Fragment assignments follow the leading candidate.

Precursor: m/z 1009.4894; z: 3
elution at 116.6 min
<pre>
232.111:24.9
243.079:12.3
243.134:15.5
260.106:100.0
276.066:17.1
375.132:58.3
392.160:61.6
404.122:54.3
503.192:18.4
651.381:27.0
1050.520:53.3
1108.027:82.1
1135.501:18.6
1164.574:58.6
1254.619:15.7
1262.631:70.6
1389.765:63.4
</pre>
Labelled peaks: 651.381 = y5; 1389.765 = y12; 1050.520 = y20 2+; 1108.027 = y21 2+ +N[Deamidated]; 1164.574 = y22 2+ +I; 1262.631 = y24 2+ +PV; 260.106 = b2 +VC[Carbamidomethyl]; 375.132 = b3 +D; 503.192 = b4 +Q; 232.111 = a2; 276.066 = int. C[Carbamidomethyl]D; 404.122 = int. C[Carbamidomethyl]DQ
Proposed peptide: VC[Carbamidomethyl]DQPVIN[Deamidated]GGDGTGEHPTQALLDVYTIR - 0.90
Mods: carbamidomethylation on C2 and deamidation on N8 | Backbone bonds with an ion: 8 of 27 | Protein: Multifunctional protein pyr-1 (pyr-1, Q18990) | Location: 1991-2018 | Stretches of unproven order: V1-C2, P5-V6, G9-H16, P17-D23, V24-R28

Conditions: The material is from Caenorhabditis elegans. Conditions of this sample: material: whole animals, neuronal proteins labelled by TurboID; genotype: pan-neuronal pkc-1(A160E) gain of function; pan-neuronal TurboID; time: young adult; extract: streptavidin-enriched proteins, total peptides. The protein sample was treated with trypsin for digestion. MS instrument: Q Exactive HF | fragmentation: HCD.